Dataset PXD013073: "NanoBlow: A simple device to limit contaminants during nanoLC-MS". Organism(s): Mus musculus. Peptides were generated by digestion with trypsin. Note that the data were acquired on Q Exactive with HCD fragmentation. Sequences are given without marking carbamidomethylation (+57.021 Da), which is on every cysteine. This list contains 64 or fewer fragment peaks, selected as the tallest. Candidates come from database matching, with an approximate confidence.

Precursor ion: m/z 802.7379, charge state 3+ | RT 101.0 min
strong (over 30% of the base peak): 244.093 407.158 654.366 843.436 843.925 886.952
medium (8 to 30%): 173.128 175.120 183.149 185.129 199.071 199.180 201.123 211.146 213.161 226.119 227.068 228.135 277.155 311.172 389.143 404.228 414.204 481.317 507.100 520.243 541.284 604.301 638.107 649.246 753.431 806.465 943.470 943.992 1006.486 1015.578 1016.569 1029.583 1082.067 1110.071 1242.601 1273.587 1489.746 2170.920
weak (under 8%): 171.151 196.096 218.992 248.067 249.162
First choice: DQYLLSPVNCWYLVLHQTR as its M+1 isotope (0.15); alternatively DQYLLSPVN(deam)CWYLVLHQTR (0.10)
The 1 Da shift has two readings: isotope or deamidation.
Ions assigned under the best match: 175.120 -> y1, 404.228 -> y3, 541.284 -> y4, 654.366 -> y5, 753.431 -> y6, 1029.583 -> y8, 1489.746 -> y11, 843.436 -> y13^2, 886.952 -> y14^2, 244.093 -> b2, 407.158 -> b3, 520.243 -> b4, 227.068 -> b2-NH3, 389.143 -> b3-H2O, 173.128 -> internal LS-CO, 201.123 -> internal LS, 213.161 -> internal LV, 249.162 -> internal YL-CO, 277.155 -> internal YL, 311.172 -> internal PVN